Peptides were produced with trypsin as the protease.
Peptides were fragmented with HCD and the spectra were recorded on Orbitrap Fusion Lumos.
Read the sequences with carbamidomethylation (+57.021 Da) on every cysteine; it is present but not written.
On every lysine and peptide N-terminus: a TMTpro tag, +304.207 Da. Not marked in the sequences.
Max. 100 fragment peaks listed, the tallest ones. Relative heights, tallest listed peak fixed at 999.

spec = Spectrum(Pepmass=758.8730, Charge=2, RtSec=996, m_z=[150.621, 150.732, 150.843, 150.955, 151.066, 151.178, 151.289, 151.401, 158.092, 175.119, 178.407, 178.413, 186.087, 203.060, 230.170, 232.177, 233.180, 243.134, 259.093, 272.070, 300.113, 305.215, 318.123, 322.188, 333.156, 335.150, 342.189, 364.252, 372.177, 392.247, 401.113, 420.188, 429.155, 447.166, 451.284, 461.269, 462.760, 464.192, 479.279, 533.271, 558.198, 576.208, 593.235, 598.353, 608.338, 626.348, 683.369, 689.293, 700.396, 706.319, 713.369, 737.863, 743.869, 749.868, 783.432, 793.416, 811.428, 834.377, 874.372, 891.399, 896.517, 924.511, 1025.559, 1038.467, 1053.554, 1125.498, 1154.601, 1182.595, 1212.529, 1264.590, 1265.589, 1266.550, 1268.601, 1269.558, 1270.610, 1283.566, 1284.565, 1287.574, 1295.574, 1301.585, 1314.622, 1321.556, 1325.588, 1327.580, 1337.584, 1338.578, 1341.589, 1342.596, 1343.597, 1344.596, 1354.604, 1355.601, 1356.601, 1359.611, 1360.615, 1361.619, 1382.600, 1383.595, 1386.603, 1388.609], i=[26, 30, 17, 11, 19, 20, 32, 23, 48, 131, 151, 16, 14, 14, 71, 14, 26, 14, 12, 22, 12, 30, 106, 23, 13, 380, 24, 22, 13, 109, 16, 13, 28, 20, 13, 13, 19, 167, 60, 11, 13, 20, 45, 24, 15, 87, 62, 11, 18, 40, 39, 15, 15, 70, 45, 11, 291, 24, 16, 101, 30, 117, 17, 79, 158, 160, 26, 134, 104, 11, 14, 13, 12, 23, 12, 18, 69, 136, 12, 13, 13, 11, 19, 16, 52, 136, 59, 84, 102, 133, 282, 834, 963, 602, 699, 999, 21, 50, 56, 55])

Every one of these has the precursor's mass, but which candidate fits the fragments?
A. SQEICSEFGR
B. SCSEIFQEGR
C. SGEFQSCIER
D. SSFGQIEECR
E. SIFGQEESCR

Answer D: SSFGQIEECR. The b and y ion matches total 3 for A, 3 for B, 3 for C, 17 for D and 5 for E.

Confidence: almost certain
Fragment matches: 335.150: y2, 811.428: b5, 464.192: y3, 1125.498: y9, 1053.554: b7, 1182.595: b8, 175.119: y1, 924.511: b6, 392.247: b1, 318.123: y2-NH3, 891.399: y7, 626.348: b3, 1038.467: y8, 749.868: parent-H2O++, 683.369: b4, 479.279: b2, 158.092: y1-NH3, 593.235: y4, 783.432: a5, 706.319: y5, 896.517: a6, 305.215: whole tag, 1154.601: a8, 834.377: y6, 598.353: a3, 364.252: a1, 447.166: y3-NH3, 576.208: y4-NH3, 1025.559: a7, 874.372: y7-NH3, 608.338: b3-H2O, 451.284: a2, 461.269: b2-H2O, 333.156: internal FGQ, 420.188: internal SFGQ, 372.177: internal IEE, 793.416: b5-H2O, 689.293: y5-NH3